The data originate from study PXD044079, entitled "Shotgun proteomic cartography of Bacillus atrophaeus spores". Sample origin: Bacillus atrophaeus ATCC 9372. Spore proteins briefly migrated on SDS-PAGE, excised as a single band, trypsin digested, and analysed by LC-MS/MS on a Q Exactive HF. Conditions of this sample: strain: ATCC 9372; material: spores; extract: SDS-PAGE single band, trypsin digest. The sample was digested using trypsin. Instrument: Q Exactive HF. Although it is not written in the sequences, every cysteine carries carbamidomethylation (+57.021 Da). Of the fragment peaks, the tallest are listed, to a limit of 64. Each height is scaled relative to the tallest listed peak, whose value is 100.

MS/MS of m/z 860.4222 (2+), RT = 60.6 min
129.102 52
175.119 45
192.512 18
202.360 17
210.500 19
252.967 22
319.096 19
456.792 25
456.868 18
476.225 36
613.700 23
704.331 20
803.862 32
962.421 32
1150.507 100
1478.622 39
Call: IKDNVSTSNGLDWDR (0.99)
Modified residues: none
Elemental formula: C72H114N22O27
Monoisotopic mass: 1718.8224 Da
Cleavages seen: 7 of 14
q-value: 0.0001
From protein: SMP-30/Gluconolactonase/LRE-like region domain-containing protein (BATR1942_14525, A0ABM5M1B8)
Location: 138-152
Measured neutral mass: 1718.830 Da
What each peak is:
  175.119 y1
  476.225 y3
  704.331 y5
  803.862 y14++
  962.421 y8
  1150.507 y10
  1478.622 y13